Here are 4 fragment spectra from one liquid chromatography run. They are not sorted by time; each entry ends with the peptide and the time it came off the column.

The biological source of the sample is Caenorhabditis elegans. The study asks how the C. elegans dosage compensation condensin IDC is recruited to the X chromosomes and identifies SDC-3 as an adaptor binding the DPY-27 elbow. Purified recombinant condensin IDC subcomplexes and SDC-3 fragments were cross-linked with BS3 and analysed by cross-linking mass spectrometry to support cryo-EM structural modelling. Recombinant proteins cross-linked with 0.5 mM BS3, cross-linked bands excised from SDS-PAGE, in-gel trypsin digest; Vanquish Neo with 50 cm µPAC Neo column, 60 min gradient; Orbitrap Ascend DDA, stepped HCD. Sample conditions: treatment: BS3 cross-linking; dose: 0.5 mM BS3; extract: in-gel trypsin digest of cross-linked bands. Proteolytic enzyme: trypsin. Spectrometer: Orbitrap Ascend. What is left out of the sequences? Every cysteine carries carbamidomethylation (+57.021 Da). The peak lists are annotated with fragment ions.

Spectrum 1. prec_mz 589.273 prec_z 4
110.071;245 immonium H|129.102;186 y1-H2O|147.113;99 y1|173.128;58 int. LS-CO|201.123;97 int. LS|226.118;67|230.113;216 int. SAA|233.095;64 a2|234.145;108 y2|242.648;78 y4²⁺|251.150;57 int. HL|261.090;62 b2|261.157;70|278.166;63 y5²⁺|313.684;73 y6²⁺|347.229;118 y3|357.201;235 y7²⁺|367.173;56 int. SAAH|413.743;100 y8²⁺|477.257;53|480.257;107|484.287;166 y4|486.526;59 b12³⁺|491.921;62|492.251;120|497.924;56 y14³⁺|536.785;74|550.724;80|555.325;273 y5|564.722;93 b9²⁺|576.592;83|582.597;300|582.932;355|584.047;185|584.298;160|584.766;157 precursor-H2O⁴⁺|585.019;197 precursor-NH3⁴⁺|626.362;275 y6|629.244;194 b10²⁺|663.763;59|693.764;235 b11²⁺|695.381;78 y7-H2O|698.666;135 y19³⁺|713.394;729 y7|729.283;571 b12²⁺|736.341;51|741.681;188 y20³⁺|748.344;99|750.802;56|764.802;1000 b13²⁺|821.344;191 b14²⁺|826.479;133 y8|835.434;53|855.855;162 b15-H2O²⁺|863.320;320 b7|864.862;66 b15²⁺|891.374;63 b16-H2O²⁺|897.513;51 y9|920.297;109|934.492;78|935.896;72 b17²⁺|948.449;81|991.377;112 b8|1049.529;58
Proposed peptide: MEESRDDQHEEAALSAAHLSK 99%
RT: 31.7 min

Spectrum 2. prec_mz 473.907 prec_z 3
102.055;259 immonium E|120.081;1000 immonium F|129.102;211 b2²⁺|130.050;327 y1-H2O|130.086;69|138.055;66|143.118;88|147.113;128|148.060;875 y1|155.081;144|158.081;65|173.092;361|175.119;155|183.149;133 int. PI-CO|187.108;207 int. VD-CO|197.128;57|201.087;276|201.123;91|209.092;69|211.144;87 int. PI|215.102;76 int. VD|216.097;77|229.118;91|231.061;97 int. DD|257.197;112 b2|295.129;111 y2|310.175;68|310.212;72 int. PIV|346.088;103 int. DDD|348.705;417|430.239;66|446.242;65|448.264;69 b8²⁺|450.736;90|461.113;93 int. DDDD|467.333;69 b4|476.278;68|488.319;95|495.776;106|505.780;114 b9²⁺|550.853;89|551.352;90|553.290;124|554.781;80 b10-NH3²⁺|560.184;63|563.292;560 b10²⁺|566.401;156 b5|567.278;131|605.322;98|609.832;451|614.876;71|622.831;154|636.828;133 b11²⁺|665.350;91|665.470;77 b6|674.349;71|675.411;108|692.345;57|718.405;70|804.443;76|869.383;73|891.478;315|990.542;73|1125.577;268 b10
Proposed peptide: KKPIVVDDDDFE 99%
RT: 32.8 min

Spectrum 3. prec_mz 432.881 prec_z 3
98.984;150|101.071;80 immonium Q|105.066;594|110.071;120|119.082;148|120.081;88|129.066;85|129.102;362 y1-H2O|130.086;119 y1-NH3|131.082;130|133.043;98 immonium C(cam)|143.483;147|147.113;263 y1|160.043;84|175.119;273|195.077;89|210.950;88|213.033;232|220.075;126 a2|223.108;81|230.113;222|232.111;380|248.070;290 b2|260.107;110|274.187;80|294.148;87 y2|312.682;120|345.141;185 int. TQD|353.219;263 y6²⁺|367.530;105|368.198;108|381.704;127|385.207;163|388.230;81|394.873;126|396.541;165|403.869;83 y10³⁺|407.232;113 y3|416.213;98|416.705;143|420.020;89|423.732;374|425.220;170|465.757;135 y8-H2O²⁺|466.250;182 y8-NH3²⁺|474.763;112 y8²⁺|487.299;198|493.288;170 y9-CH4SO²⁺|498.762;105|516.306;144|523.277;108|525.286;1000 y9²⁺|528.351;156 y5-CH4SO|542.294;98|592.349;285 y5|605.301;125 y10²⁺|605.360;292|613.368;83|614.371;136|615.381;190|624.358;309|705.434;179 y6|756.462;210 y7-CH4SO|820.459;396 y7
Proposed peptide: SCTQDLGKLM(+15.99)K 99%
RT: 22.0 min

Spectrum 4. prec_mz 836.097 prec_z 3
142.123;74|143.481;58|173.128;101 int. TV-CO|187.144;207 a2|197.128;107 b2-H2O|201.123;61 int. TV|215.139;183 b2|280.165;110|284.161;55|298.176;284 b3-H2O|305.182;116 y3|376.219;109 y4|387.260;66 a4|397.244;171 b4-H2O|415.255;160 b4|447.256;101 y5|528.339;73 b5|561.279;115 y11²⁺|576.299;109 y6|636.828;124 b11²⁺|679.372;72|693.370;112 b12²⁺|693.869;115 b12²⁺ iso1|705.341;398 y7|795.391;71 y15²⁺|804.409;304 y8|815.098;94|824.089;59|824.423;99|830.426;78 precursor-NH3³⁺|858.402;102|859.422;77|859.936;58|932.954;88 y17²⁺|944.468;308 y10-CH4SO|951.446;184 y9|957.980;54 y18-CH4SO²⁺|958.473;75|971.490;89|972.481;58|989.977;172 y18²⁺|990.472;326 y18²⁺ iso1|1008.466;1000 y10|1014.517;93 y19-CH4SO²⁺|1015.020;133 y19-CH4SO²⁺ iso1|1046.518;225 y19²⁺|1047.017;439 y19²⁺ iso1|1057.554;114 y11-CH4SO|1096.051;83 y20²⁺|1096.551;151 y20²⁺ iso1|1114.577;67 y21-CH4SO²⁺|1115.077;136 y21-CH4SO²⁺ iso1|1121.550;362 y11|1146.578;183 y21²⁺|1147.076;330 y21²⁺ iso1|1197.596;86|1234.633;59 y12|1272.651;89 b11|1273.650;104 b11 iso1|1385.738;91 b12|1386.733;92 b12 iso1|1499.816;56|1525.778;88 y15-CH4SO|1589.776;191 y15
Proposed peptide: ITTVLNM(+15.99)KPEEILGM(+15.99)VEEAAGTK 99%
RT: 60.5 min